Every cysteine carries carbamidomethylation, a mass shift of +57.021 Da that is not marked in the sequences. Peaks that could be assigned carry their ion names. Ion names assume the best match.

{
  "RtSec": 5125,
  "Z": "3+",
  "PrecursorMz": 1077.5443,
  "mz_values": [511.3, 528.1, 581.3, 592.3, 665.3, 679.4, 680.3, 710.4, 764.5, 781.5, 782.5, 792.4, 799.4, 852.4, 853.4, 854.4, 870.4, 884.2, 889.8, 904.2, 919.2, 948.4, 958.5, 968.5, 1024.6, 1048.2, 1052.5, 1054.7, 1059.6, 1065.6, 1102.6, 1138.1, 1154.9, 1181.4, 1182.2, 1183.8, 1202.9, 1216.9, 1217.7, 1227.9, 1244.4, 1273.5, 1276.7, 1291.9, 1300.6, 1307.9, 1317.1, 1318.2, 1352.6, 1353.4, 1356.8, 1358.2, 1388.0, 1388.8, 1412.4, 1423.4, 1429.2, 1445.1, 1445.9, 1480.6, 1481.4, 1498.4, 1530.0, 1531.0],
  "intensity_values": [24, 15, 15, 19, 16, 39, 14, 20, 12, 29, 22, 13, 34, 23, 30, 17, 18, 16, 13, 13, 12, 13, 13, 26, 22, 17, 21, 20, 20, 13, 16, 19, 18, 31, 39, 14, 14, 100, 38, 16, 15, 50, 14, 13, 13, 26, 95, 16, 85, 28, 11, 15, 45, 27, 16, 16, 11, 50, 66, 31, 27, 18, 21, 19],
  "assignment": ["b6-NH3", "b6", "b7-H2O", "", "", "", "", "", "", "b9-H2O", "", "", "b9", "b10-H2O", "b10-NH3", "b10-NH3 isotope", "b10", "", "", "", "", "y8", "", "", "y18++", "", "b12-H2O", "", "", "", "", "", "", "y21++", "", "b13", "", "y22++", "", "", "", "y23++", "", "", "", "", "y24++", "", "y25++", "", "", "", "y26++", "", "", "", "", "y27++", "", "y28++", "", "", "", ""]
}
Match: SALANAASIASLLLTTETLVVDKPDDEDDDK (90%)
PTMs: none; Share of listed intensity explained: 47%; Cleavages seen: 10 of 30; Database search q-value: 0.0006; Protein match: Chaperonin GroEL (groEL, A0A9X5R4R2); Measured neutral mass: 3229.611 Da; Residues whose order the peaks leave open: S1-L3, S11-L13, L14-K23, P24-K31

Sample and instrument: Organism(s): Cutibacterium granulosum DSM 20700. The sample was digested using trypsin. Instrument used: Orbitrap Fusion Lumos. Fragmentation used: CID. Low-resolution MS/MS; allow 0.5 m/z on fragment masses.